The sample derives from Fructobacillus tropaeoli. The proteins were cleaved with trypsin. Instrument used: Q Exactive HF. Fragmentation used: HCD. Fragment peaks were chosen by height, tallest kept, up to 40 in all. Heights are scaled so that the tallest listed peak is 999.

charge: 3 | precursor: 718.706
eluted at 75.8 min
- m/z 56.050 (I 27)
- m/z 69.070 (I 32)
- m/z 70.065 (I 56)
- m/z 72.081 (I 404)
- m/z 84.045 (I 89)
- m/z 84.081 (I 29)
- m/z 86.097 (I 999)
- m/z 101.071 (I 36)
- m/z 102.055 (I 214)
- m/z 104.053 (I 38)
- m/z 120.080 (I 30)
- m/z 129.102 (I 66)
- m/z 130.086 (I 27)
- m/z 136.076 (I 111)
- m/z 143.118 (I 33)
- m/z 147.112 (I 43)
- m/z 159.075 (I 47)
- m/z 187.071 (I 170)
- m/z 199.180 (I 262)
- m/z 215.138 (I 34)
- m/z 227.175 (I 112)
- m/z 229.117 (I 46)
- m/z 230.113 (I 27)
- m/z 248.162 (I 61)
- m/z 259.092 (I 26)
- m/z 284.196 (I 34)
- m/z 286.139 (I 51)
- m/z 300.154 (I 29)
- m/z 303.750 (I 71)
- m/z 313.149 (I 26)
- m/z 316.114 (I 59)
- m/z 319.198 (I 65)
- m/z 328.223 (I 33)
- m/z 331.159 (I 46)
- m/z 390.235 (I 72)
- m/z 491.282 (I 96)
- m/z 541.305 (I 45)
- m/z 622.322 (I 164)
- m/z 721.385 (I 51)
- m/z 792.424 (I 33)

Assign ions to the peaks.
147.112 is y1, 248.162 is y2, 319.198 is y3, 390.235 is y4, 491.282 is y5, 622.322 is y6, 721.385 is y7, 792.424 is y8, 227.175 is b2, 328.223 is b3, 129.102 is y1-H2O, 130.086 is y1-NH3, 199.180 is a2, 159.075 is int GE-CO, 187.071 is int GE, 215.138 is int IT, 229.117 is int ID, 230.113 is int TQ, 259.092 is int EE, 286.139 is int VGE, 300.154 is int IDA, 313.149 is int TTQ-H2O, 316.114 is int GEE, 331.159 is int TTQ, 72.081 is immonium V, 84.045 is immonium E-H2O, 84.081 is immonium K-NH3, 86.097 is immonium L/I, 101.071 is immonium Q, 102.055 is immonium E, 104.053 is immonium M, 136.076 is immonium Y

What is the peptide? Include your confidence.
1. LITTQYVGEEIDAVMTAATK | 99%